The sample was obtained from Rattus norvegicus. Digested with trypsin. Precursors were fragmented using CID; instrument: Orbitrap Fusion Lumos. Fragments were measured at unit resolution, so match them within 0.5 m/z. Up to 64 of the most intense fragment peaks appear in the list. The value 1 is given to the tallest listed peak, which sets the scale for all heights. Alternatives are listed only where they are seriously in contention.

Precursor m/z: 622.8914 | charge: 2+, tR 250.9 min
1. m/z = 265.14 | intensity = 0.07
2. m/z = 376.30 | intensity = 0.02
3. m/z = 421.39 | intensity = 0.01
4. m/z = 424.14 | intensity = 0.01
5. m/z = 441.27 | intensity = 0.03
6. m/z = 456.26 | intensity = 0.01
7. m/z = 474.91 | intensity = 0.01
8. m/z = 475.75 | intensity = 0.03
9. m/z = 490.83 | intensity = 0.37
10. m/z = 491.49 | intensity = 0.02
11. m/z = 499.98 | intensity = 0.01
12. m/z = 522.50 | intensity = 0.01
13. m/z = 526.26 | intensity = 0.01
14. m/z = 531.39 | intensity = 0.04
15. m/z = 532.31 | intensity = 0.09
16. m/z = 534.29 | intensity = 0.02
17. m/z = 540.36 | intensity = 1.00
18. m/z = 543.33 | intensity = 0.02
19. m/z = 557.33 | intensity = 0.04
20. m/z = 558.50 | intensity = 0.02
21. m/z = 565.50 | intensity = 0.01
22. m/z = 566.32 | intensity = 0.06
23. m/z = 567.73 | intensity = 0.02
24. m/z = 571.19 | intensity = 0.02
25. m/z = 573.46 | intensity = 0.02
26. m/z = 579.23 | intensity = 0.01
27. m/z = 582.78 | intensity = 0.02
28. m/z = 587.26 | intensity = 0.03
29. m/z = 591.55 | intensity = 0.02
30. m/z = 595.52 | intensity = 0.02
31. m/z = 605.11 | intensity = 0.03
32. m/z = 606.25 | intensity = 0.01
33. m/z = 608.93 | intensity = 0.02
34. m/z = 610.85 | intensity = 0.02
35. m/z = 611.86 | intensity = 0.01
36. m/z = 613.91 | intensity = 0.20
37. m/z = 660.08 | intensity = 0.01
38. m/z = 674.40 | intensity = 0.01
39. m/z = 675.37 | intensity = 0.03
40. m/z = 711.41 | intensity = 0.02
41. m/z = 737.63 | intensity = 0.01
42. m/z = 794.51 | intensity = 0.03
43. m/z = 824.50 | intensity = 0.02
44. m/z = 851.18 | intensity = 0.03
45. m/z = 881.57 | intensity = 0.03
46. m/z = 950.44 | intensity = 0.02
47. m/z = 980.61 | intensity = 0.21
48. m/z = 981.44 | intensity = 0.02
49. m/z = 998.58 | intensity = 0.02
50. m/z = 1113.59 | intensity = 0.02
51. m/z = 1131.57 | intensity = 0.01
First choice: (tmt)-LLSPALGVVF (almost certain)
Modified residues: a TMT 6/10/11-plex tag on the N-terminus | Calculated monoisotopic mass: 1243.7743 Da | Precursor mass error: -4.9 ppm | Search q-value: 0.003 | From protein: Microtubule-associated protein 1S (Map1s, P0C5W1) | Neutral mass: 1243.768 Da | Order not shown by the fragments: L1-G7, V9-F10
Fragment annotation: 265.14 [y2 +VF], 881.57 [b7], 980.61 [b8 +V], 587.26 [y6-H2O], 613.91 [precursor-H2O(2+)], 981.44 [b8 iso1]